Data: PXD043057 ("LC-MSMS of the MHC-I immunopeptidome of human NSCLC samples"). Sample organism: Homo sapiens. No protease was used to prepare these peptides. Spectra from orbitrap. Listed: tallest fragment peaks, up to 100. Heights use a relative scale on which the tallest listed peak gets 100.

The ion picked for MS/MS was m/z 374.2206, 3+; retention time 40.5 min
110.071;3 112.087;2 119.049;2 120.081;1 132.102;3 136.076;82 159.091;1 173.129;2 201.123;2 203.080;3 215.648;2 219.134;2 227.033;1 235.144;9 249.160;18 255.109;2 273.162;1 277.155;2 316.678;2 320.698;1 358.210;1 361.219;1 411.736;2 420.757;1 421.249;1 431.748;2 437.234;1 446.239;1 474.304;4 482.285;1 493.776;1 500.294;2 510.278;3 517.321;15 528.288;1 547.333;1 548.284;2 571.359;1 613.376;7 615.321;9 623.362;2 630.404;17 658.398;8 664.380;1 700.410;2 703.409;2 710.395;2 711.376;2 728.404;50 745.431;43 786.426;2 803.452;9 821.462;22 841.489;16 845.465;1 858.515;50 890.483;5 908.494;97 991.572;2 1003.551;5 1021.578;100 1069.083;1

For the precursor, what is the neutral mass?
In daltons, 1119.640, from (m/z − 1.00728) × 3.

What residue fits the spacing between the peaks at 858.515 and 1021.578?
The residue mass of tyrosine (Y) is 163.063, which matches the gap of 163.063.

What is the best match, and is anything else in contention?
VYIDRVRSL
How sure: 0.99
Runners-up: nothing close

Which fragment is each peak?
immonium R-NH3 = 112.087, y1 = 132.102, immonium Y = 136.076, y2-H2O = 201.123, y2 = 219.134, a2 = 235.144, int YI-CO = 249.160, int YI = 277.155, b3-H2O = 358.210, y7-H2O++ = 420.757, y7-NH3++ = 421.249, y4 = 474.304, int YIDR = 548.284, y5-NH3 = 613.376, y5 = 630.404, b6-H2O = 728.404, y6 = 745.431, y7-NH3 = 841.489, y7 = 858.515, y8 = 1021.578

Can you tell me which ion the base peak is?
The ion observed at m/z 1021.578 is y8. It represents the last 8 residues (YIDRVRSL), charge 1+.

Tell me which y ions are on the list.
y1, y2, y4, y5, y6, y7 and y8.

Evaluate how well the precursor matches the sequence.
-0.1 ppm, based on a calculated m/z of 374.2206.